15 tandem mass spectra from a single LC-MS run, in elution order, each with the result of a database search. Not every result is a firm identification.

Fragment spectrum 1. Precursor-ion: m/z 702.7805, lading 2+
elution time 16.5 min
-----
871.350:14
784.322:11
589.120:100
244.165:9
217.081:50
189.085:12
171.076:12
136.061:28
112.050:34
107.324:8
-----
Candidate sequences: {"TDSTESSGTQS[+79.9663]PK": "medium", "TDSTESS[+79.9663]GTQSPK": "very low", "TDSTESSGT[+79.9663]QSPK": "very low"}
The fragments leave the site open.
Peak assignments for the leading candidate: {"189.085": "a2", "217.081": "b2", "244.165": "y2", "784.322": "y7", "871.350": "y8"}

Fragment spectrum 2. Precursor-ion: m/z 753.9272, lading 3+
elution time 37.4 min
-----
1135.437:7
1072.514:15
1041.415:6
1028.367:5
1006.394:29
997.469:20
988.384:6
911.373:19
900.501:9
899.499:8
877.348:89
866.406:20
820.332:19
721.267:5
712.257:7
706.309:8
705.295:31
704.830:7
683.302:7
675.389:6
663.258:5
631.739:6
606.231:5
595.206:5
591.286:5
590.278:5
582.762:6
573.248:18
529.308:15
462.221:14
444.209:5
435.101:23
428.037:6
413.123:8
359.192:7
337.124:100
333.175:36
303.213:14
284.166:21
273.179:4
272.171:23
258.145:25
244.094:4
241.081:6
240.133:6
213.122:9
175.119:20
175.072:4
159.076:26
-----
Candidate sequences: {"TGVTSTS[+79.9663]DS[+79.9663]EEEGDDQEGEK": "very low", "TGVTS[+79.9663]TS[+79.9663]DSEEEGDDQEGEK": "very low", "TGVTS[+79.9663]TSDS[+79.9663]EEEGDDQEGEK": "very low", "TGVTST[+79.9663]S[+79.9663]DSEEEGDDQEGEK": "very low"}
The fragments leave the site open.
Peak assignments for the leading candidate: {"159.076": "b2", "240.133": "b3-H2O", "244.094": "internal DQ", "258.145": "b3", "333.175": "y3", "359.192": "b4", "444.209": "y4-H2O", "462.221": "y4", "573.248": "y5-NH3", "590.278": "y5", "721.267": "prec-H3PO4^3", "820.332": "y7", "877.348": "y8", "988.384": "y9-H2O", "1006.394": "y9", "1135.437": "y10"}

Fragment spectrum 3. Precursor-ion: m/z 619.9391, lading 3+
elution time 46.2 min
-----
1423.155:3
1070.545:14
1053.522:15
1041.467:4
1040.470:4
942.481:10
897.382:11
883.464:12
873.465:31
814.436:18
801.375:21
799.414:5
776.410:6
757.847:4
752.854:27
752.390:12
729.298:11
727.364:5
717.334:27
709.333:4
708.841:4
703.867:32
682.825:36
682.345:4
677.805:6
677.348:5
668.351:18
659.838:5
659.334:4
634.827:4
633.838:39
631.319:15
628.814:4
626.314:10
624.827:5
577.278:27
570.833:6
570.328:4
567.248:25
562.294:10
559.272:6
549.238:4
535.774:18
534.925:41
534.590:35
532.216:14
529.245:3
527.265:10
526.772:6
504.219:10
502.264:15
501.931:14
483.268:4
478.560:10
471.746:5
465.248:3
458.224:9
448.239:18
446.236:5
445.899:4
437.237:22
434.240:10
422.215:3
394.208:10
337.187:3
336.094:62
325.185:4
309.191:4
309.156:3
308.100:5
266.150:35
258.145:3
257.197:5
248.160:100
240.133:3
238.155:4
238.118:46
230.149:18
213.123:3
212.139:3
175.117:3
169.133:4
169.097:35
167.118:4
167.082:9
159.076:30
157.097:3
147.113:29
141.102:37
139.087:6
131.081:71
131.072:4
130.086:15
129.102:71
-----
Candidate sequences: {"SAPAS[+79.9663]PVQS[+79.9663]PAKEAETK": "high"}
Intensity explained: 64%
Protein's organism: Macaca mulatta
Peak assignments: {"129.102": "y1-H2O", "130.086": "y1-NH3", "131.081": "a2", "141.102": "internal AP-CO", "147.113": "y1", "159.076": "b2", "169.097": "internal AP", "230.149": "y2-H2O", "238.118": "b3-H2O", "240.133": "internal APA", "248.160": "y2", "258.145": "internal KE", "309.156": "b4-H2O", "325.185": "internal PVQ", "336.094": "internal PAS[+79.9663]", "437.237": "y8^2", "448.239": "y4", "458.224": "internal KEAE", "471.746": "y9-H3PO4^2", "532.216": "internal PAS[+79.9663]PV", "535.774": "y10-H3PO4^2", "559.272": "y5-H2O", "567.248": "y15^3", "577.278": "y5", "626.314": "internal PAKEAE", "633.838": "y12-H3PO4^2", "682.825": "y12^2", "717.334": "y13-H3PO4^2", "752.854": "y14-H3PO4^2", "776.410": "y7", "801.375": "y15-H3PO4^2", "873.465": "y8", "942.481": "y9-H3PO4", "1040.470": "y9", "1041.467": "y9 M+1", "1070.545": "y10-H3PO4"}

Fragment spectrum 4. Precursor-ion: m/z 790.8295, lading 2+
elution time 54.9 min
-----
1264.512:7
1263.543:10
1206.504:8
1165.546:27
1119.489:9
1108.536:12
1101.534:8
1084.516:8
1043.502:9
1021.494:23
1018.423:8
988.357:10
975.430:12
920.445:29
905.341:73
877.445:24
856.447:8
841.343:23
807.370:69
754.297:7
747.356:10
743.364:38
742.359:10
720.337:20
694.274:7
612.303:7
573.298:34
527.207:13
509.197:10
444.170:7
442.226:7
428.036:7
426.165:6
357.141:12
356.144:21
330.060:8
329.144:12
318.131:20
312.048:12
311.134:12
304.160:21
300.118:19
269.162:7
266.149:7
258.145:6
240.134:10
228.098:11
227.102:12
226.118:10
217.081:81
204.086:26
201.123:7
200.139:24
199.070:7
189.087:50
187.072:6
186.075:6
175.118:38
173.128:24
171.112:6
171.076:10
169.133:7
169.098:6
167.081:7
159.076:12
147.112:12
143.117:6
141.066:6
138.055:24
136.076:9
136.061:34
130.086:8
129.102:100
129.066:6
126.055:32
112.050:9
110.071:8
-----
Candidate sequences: {"SETGSTISM[+15.9949]SS[+79.9663]LER": "low", "SETGSTISM[+15.9949]S[+79.9663]SLER": "low"}
The fragments leave the site open.
Peak assignments for the leading candidate: {"141.066": "internal TG-H2O", "159.076": "internal TG", "173.128": "internal IS-CO", "175.118": "y1", "189.087": "a2", "199.070": "b2-H2O", "201.123": "internal IS", "217.081": "b2", "300.118": "b3-H2O", "304.160": "y2", "318.131": "b3", "357.141": "b4-H2O", "444.170": "b5-H2O", "573.298": "y5-H3PO4", "720.337": "y6-H3PO4", "807.370": "y7-H3PO4", "841.343": "y7-CH4SO", "905.341": "y7", "920.445": "y8-H3PO4", "1018.423": "y8", "1021.494": "y9-H3PO4", "1108.536": "y10-H3PO4", "1165.546": "y11-H3PO4", "1206.504": "y10"}

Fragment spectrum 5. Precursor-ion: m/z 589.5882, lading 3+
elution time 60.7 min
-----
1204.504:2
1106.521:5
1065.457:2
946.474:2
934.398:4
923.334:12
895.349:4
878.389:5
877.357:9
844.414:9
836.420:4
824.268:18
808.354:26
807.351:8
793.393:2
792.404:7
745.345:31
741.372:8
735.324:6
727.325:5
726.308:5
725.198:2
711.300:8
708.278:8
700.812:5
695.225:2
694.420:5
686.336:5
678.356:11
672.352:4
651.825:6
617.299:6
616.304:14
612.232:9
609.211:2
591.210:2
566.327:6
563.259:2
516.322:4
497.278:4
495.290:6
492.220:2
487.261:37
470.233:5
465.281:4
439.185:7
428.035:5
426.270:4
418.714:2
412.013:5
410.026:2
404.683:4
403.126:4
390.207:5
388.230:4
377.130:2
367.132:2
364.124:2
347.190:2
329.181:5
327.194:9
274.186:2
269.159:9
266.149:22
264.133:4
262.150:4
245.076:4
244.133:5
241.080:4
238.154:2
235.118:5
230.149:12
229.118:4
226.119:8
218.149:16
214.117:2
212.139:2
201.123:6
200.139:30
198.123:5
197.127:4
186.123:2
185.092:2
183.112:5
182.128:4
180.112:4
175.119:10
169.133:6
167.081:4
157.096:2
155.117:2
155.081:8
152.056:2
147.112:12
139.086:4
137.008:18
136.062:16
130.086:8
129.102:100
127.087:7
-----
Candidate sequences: {"VPS[+79.9663]SDEEVVEEPQSR": "medium", "VPSS[+79.9663]DEEVVEEPQSR": "very low"}
The fragments leave the site open.
Peak assignments for the leading candidate: {"169.133": "a2", "175.119": "y1", "197.127": "b2", "244.133": "y4^2", "262.150": "y2", "266.149": "b3-H3PO4", "364.124": "b3", "390.207": "y3", "470.233": "y4-NH3", "487.261": "y4", "616.304": "y5", "695.225": "b6", "725.198": "internal PS[+79.9663]SDEE", "745.345": "y6", "824.268": "b7", "844.414": "y7", "923.334": "b8"}

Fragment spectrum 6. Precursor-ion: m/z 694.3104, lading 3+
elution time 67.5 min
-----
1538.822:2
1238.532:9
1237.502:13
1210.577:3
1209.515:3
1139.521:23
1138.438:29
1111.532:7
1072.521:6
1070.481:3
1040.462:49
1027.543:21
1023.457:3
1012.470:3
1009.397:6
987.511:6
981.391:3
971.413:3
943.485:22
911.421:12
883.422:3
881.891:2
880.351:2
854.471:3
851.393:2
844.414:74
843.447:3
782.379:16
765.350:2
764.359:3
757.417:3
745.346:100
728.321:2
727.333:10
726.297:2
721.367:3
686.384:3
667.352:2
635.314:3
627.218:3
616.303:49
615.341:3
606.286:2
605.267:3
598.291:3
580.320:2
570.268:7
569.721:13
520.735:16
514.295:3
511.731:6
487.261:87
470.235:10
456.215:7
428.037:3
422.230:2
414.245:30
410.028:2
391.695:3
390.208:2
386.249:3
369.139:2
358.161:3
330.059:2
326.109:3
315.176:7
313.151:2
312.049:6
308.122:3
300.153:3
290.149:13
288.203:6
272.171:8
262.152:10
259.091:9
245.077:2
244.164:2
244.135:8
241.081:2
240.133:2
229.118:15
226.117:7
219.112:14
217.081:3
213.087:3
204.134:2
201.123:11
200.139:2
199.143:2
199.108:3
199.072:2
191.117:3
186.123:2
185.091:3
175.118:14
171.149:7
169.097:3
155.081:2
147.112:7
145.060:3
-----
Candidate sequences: {"ASRVPS[+79.9663]SDEEVVEEPQSR": "low", "ASRVPSS[+79.9663]DEEVVEEPQSR": "low"}
The fragments leave the site open.
Peak assignments for the leading candidate: {"171.149": "internal VV-CO", "175.118": "y1", "199.143": "internal VV", "201.123": "internal EV-CO", "217.081": "internal DE-CO", "226.117": "internal PQ", "229.118": "internal EV", "241.081": "internal EE-H2O", "244.135": "y4^2", "245.077": "internal DE", "259.091": "internal EE", "262.152": "y2", "313.151": "internal PQS", "315.176": "b3", "358.161": "internal EEV", "386.249": "a4", "390.208": "y3", "391.695": "b8-H3PO4^2", "414.245": "b4", "456.215": "b9-H3PO4^2", "470.235": "y4-NH3", "487.261": "y4", "520.735": "b10-H3PO4^2", "569.721": "b10^2", "570.268": "b11-H3PO4^2", "580.320": "b6-H3PO4", "598.291": "y5-H2O", "616.303": "y5", "667.352": "b7-H3PO4", "727.333": "y6-H2O", "728.321": "y6-NH3", "745.346": "y6", "782.379": "b8-H3PO4", "844.414": "y7", "880.351": "b8", "911.421": "b9-H3PO4", "943.485": "y8", "1009.397": "b9", "1040.462": "b10-H3PO4", "1072.521": "y9", "1138.438": "b10", "1139.521": "b11-H3PO4", "1209.515": "a11", "1237.502": "b11"}

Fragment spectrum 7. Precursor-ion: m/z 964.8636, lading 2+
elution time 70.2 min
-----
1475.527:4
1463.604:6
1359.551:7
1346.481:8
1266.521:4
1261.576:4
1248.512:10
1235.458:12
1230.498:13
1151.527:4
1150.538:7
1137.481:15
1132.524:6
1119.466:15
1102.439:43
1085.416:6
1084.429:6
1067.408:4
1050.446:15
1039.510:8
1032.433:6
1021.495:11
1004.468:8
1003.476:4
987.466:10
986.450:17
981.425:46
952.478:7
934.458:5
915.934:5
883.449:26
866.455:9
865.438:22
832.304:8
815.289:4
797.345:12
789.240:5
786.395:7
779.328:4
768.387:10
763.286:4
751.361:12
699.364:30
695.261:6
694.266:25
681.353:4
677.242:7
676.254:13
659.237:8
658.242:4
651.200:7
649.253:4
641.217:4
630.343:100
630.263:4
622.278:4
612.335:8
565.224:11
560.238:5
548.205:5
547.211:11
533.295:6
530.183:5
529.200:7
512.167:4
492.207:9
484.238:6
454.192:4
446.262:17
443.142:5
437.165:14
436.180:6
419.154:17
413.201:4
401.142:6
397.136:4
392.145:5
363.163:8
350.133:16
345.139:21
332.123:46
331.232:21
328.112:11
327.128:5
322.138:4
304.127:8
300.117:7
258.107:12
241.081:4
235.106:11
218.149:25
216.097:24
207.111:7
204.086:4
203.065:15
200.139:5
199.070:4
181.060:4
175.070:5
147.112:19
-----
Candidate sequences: {"DSFSQESS[+79.9663]PSS[+79.9663]PSDLAK": "high"}
Intensity explained: 63%
Peak assignments: {"147.112": "y1", "175.070": "a2", "200.139": "y2-H2O", "203.065": "b2", "207.111": "internal SF-CO", "216.097": "internal SQ", "218.149": "y2", "235.106": "internal SF", "258.107": "internal QE", "300.117": "internal PSD", "322.138": "a3", "327.128": "internal SQE-H2O", "331.232": "y3", "332.123": "b3-H2O", "345.139": "internal SQE", "350.133": "b3", "363.163": "internal FSQ", "413.201": "internal PSDL", "419.154": "b4-H2O", "437.165": "b4", "446.262": "y4", "484.238": "internal PSDLA", "492.207": "internal FSQE", "533.295": "y5", "547.211": "b5-H2O", "565.224": "b5", "612.335": "y6-H2O", "630.343": "y6", "651.200": "internal PSS[+79.9663]PSD", "676.254": "b6-H2O", "677.242": "b6-NH3", "694.266": "b6", "699.364": "y7-H3PO4", "763.286": "b7-H2O", "779.328": "y7-H2O", "786.395": "y8-H3PO4", "797.345": "y7", "883.449": "y9-H3PO4", "981.425": "y9", "1050.446": "y10-H3PO4", "1137.481": "y11-H3PO4", "1235.458": "y11", "1266.521": "y12-H3PO4", "1346.481": "y12-H2O", "1475.527": "y13-NH3"}

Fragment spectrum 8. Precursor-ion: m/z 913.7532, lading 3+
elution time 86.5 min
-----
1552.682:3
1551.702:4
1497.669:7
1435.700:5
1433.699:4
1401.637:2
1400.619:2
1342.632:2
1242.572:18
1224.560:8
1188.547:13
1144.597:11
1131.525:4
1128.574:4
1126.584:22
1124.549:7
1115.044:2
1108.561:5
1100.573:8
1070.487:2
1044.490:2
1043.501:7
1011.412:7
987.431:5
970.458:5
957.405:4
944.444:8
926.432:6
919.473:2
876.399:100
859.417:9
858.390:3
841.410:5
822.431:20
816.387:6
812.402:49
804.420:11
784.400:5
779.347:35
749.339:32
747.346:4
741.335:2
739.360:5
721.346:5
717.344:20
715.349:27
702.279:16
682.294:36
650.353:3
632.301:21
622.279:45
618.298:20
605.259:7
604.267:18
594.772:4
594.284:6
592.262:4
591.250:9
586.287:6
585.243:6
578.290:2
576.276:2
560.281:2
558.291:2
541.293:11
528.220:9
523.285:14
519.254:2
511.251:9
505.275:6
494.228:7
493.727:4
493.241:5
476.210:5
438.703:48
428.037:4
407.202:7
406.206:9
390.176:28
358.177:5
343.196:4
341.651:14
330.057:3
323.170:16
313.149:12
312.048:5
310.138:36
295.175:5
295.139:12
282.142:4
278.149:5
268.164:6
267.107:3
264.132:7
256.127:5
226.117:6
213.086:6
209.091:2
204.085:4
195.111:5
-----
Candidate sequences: {"ATLGPTPTT[+79.9663]PPQPPDPSQPPPGPM[+15.9949]QH": "medium", "ATLGPTPT[+79.9663]TPPQPPDPSQPPPGPM[+15.9949]QH": "very low"}
The fragments leave the site open.
Peak assignments for the leading candidate: {"195.111": "internal PP", "213.086": "internal PD", "226.117": "internal PQ", "256.127": "internal GPT", "267.107": "y2-NH3", "268.164": "b3-H2O", "295.139": "internal PSQ-H2O", "310.138": "internal PPD", "313.149": "internal PSQ", "323.170": "internal PPQ", "341.651": "y6^2", "343.196": "b4", "358.177": "y7-CH4SO^2", "390.176": "y7^2", "438.703": "y8^2", "523.285": "b6-H2O", "528.220": "y4", "541.293": "b6", "585.243": "y5", "594.772": "y11^2", "618.298": "y6-CH4SO", "622.279": "internal PPDPSQ", "632.301": "internal PPQPPD", "682.294": "y6", "702.279": "internal PTT[+79.9663]PPQ", "715.349": "y7-CH4SO", "717.344": "y14-CH4SO^2", "749.339": "y14^2", "779.347": "y7", "812.402": "y8-CH4SO", "822.431": "b9-H3PO4", "876.399": "y8", "987.431": "y9-NH3", "1124.549": "y11-CH4SO", "1144.597": "b12-H3PO4", "1188.547": "y11", "1224.560": "b12-H2O", "1242.572": "b12", "1400.619": "y13", "1497.669": "y14", "1551.702": "b15"}

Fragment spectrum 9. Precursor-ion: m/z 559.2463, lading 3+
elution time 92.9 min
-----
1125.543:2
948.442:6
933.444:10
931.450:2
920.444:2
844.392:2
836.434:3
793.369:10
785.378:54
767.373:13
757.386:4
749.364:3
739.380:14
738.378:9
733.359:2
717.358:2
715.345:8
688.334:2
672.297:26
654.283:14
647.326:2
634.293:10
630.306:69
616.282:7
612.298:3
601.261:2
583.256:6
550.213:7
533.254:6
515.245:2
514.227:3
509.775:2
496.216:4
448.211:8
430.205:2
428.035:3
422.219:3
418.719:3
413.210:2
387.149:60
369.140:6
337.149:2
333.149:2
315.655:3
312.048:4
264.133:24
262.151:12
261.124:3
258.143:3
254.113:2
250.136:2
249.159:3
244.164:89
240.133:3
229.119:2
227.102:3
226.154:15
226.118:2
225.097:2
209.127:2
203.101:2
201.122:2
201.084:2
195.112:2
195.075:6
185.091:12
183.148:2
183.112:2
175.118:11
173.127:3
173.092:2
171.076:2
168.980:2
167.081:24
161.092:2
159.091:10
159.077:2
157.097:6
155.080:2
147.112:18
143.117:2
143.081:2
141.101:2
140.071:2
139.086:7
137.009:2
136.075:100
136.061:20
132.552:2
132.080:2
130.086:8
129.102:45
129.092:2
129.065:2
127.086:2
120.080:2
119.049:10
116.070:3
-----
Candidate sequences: {"SPPSYS[+79.9663]ALYPSSDPK": "low", "S[+79.9663]PPSYSALYPSSDPK": "low"}
The fragments leave the site open.
Peak assignments for the leading candidate: {"129.102": "y1-H2O", "130.086": "y1-NH3", "136.075": "imm(Y)", "147.112": "y1", "157.097": "a2", "167.081": "b2-H2O", "185.091": "b2", "195.112": "internal PP", "226.154": "y2-H2O", "244.164": "y2", "261.124": "internal YP", "264.133": "b3-H2O", "315.655": "y6^2", "387.149": "internal PSSD", "514.227": "b5-H2O", "515.245": "y5-H2O", "533.254": "y5", "601.261": "b6-H3PO4", "612.298": "y6-H2O", "630.306": "y6", "654.283": "y11^2", "672.297": "b7-H3PO4", "785.378": "b8-H3PO4", "793.369": "y7", "948.442": "b9-H3PO4"}

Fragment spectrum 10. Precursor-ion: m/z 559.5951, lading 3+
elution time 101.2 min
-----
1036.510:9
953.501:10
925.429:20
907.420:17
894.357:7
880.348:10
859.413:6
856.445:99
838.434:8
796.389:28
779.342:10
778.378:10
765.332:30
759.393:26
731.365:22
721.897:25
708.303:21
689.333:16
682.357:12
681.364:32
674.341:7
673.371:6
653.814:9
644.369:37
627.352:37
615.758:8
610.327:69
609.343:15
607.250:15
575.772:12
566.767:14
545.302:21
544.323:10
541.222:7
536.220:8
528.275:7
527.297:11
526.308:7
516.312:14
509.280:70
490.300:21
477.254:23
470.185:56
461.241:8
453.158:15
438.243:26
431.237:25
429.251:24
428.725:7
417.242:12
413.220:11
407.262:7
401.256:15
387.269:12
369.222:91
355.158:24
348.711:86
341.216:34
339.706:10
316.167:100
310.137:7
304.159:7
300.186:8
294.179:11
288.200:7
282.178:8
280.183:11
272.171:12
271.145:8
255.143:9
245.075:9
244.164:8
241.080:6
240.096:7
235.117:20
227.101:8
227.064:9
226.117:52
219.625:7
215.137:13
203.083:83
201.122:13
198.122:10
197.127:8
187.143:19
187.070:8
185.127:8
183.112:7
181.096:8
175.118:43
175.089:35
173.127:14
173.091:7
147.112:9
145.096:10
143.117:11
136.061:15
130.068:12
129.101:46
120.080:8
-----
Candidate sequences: {"MALLPQEDATAS[+79.9663]PPR": "high"}
Intensity explained: 42%
Peak assignments: {"175.089": "a2", "175.118": "y1", "203.083": "b2", "219.625": "y4-H3PO4^2", "255.143": "y2-NH3", "272.171": "y2", "316.167": "b3", "355.158": "internal PQE", "369.222": "y3", "401.256": "a4", "429.251": "b4", "438.243": "y4-H3PO4", "470.185": "internal PQED", "509.280": "y5-H3PO4", "526.308": "b5", "536.220": "y4", "541.222": "internal PQEDA", "575.772": "y11-H3PO4^2", "607.250": "y5", "610.327": "y6-H3PO4", "615.758": "y11-H2O^2", "681.364": "y7-H3PO4", "708.303": "y6", "779.342": "y7", "796.389": "y8-H3PO4", "894.357": "y8", "925.429": "y9-H3PO4"}

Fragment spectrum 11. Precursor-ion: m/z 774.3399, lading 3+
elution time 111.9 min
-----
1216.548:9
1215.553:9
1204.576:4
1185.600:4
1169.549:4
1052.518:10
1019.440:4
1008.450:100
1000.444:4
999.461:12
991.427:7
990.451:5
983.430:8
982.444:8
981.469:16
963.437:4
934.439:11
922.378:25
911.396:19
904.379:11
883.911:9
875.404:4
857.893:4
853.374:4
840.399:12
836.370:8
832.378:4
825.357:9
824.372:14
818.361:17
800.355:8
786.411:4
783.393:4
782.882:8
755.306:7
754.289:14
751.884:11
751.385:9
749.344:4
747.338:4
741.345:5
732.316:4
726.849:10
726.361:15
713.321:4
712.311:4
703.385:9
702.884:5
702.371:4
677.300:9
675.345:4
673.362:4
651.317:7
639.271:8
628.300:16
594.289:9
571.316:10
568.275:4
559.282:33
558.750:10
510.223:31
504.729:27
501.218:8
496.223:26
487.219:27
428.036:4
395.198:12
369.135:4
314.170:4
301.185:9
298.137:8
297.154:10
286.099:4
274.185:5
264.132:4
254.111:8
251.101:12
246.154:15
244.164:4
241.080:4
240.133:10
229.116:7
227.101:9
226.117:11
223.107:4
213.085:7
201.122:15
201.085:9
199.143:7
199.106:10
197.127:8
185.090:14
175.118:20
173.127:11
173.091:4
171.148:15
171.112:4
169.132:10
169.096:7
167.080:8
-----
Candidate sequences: {"EAEAHSDLS[+79.9663]PPVPSFNC[+57.0215]EVR": "fairly high", "EAEAHS[+79.9663]DLSPPVPSFNC[+57.0215]EVR": "very low"}
The fragments leave the site open.
Intensity explained: 34%
Peak assignments for the leading candidate: {"173.091": "a2", "175.118": "y1", "201.085": "b2", "274.185": "y2", "496.223": "y8-NH3^2", "504.729": "y8^2", "510.223": "b10-H3PO4^2", "558.750": "b11-H3PO4^2", "651.317": "y11^2", "677.300": "y5", "824.372": "y6", "853.374": "b8", "911.396": "y7", "922.378": "b9-H3PO4", "990.451": "y8-H2O", "991.427": "y8-NH3", "1008.450": "y8", "1019.440": "b10-H3PO4", "1204.576": "y10", "1215.553": "b12-H3PO4", "1216.548": "b12-H3PO4 M+1"}

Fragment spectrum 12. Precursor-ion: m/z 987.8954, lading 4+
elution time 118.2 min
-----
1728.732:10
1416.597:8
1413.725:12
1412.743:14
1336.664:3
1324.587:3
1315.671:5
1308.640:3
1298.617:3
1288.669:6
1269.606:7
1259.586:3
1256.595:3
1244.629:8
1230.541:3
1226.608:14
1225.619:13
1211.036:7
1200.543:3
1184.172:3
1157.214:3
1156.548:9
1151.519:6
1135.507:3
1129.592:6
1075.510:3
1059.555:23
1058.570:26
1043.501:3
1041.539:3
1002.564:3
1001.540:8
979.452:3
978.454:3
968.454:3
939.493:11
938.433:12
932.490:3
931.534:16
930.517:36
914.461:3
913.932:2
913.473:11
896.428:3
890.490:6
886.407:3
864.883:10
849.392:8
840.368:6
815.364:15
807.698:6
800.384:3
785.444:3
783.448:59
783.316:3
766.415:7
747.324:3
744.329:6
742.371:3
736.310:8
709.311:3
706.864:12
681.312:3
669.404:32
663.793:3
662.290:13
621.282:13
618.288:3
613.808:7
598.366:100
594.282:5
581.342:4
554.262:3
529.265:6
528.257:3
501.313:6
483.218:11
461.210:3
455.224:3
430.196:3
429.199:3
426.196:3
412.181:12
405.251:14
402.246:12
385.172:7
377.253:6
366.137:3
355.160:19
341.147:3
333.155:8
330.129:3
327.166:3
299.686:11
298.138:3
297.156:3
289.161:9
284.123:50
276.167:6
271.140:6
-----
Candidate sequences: {"GVNFAEEPM[+15.9949]HS[+79.9663]DS[+79.9663]EDGEEEEAAPADAGAFNAPVINR": "fairly high"}
Intensity explained: 56%
Protein's organism: Macaca mulatta
Peak assignments: {"271.140": "b3", "284.123": "internal PAD", "289.161": "y2", "299.686": "y5^2", "330.129": "internal AEE", "333.155": "internal NFA", "355.160": "internal APAD", "402.246": "y3", "412.181": "internal PADAG", "483.218": "internal PADAGA", "501.313": "y4", "581.342": "y5-NH3", "598.366": "y5", "613.808": "y12-H2O^2", "618.288": "b6", "669.404": "y6", "706.864": "y14^2", "747.324": "b7", "766.415": "y7-NH3", "783.448": "y7", "913.473": "y8-NH3", "930.517": "y8", "1001.540": "y9", "1041.539": "y10-NH3", "1058.570": "y10", "1129.592": "y11", "1226.608": "y12-H2O", "1244.629": "y12", "1315.671": "y13", "1412.743": "y14"}

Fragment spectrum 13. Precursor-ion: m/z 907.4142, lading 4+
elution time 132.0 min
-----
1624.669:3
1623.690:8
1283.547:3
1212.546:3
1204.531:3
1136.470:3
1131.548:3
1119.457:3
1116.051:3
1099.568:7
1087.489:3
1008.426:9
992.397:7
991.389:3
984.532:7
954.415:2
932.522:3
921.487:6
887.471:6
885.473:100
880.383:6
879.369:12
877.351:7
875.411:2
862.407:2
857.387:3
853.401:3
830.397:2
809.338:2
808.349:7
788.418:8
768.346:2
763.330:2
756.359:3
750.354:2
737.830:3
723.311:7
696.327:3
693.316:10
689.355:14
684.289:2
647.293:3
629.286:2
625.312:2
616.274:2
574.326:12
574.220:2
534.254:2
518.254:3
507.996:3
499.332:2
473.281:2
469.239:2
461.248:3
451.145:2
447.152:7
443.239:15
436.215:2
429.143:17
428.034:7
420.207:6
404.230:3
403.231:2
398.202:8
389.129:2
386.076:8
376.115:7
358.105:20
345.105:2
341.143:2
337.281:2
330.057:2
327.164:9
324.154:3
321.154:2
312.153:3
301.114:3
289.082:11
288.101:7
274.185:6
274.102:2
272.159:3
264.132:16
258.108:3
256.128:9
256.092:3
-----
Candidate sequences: {"[+42.0106]-MDSAGQDINLNS[+79.9663]PNKGLLSDSM[+15.9949]TDVPVDTGVAAR": "medium"}
Peak assignments: {"256.092": "internal DSA-H2O", "274.102": "internal DSA", "289.082": "b2", "301.114": "internal GQD", "312.153": "internal DVP", "358.105": "b3-H2O", "376.115": "b3", "429.143": "b4-H2O", "443.239": "y9^2", "447.152": "b4", "451.145": "internal DSM[+15.9949]T", "473.281": "y5", "574.326": "y6", "689.355": "y7", "788.418": "y8", "875.411": "y17^2", "885.473": "y9", "984.532": "y10", "1099.568": "y11"}

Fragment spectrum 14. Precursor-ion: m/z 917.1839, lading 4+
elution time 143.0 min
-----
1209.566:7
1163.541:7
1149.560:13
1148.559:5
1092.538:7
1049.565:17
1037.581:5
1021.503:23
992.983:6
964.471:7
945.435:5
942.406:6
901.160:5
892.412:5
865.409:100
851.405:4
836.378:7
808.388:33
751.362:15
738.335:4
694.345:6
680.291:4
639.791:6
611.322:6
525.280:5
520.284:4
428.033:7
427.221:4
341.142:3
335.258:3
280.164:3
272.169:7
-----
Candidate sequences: {"AGLGHIS[+79.9663]PEGPLSLSEGPSVGPEGGPGGAGVGGGSSTFPR": "medium"}
Peak assignments: {"272.169": "y2", "341.142": "internal GPEG", "520.284": "y4", "639.791": "b13-H2O^2", "694.345": "y6", "751.362": "y7", "808.388": "y8", "865.409": "y9", "942.406": "b9", "964.471": "y10", "1021.503": "y11", "1092.538": "y12", "1149.560": "y13", "1209.566": "b12"}

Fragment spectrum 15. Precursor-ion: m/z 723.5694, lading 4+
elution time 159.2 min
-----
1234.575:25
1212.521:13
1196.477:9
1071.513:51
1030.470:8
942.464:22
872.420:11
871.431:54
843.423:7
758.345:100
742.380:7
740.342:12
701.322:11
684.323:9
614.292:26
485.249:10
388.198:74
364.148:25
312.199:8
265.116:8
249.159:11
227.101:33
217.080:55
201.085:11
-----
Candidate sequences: {"KMGAPESGLAEYLFDKHTLGDS[+79.9663]DNES": "low", "KMGAPESGLAEYLFDKHT[+79.9663]LGDSDNES": "very low", "KMGAPESGLAEYLFDKHTLGDSDNES[+79.9663]": "very low"}
The fragments leave the site open.
Peak assignments for the leading candidate: {"201.085": "internal AE", "217.080": "y2-H2O", "227.101": "internal PE", "364.148": "internal AEY", "388.198": "b4", "485.249": "b5", "614.292": "b6", "701.322": "b7", "740.342": "b8-H2O", "758.345": "b8", "871.431": "b9", "942.464": "b10", "1071.513": "b11", "1234.575": "b12"}

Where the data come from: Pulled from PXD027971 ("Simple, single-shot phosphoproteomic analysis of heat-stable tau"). The study's record names Macaca mulatta and Rattus norvegicus. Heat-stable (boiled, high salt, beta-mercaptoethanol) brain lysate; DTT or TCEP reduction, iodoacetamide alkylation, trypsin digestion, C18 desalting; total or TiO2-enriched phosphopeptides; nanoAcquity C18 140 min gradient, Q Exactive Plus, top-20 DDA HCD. Sample details: material: dorsolateral prefrontal cortex; time: 15.5 years of age; age group: young; extract: heat-stable fraction, TiO2 phosphopeptide enrichment. The peptides come from proteins digested with trypsin.